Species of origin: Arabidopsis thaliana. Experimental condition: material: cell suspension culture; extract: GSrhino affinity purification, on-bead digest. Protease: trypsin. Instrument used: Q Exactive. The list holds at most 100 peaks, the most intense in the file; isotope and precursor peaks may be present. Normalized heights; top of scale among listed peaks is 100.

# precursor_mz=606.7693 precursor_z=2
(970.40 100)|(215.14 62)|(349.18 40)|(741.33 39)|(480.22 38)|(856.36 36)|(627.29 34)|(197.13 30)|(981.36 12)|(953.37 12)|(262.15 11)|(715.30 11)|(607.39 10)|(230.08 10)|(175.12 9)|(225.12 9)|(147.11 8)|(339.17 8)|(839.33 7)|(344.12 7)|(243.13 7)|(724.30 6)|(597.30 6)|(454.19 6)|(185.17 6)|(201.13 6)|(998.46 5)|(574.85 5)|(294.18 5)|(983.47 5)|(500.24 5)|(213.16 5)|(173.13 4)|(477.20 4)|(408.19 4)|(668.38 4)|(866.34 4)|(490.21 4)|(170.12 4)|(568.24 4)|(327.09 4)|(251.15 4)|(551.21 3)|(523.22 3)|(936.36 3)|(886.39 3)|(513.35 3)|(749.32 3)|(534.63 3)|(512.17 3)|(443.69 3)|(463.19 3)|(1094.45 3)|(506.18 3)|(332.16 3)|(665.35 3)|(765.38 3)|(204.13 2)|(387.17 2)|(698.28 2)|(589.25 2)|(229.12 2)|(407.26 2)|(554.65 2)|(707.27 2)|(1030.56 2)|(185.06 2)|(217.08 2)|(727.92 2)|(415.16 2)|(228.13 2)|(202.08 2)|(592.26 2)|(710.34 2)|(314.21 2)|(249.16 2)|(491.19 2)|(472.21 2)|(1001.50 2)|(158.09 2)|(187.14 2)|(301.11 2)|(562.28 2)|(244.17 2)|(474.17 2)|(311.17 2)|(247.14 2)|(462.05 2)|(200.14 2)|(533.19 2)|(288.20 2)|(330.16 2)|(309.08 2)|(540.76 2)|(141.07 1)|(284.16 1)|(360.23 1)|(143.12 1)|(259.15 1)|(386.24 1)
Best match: EINDNFMSSR (confidence 0.99)
PTMs: none; Elemental formula: C49H77N15O19S; Mass error: -0.0 ppm; Cleavages seen: 8 of 9; Observed mass: 1211.524 Da; Order taken from the database: E1-I2
Peak assignments: 175.12 -> y1 +R | 262.15 -> y2 +S | 349.18 -> y3 +S | 480.22 -> y4 +M | 627.29 -> y5 +F | 741.33 -> y6 +N | 856.36 -> y7 +D | 970.40 -> y8 +N | 243.13 -> b2 +EI | 472.21 -> b4 +ND | 158.09 -> y1-17 | 332.16 -> y3-17 | 463.19 -> y4-17 | 724.30 -> y6-17 | 839.33 -> y7-17 | 953.37 -> y8-17 | 477.20 -> y8-17^2+ | 225.12 -> b2-18 | 339.17 -> b3-18 | 454.19 -> b4-18 | 568.24 -> b5-18 | 715.30 -> b6-18 | 215.14 -> a2 | 200.14 -> int. IN-28 | 202.08 -> int. ND-28 | 228.13 -> int. IN | 230.08 -> int. ND | 344.12 -> int. NDN | 491.19 -> int. NDNF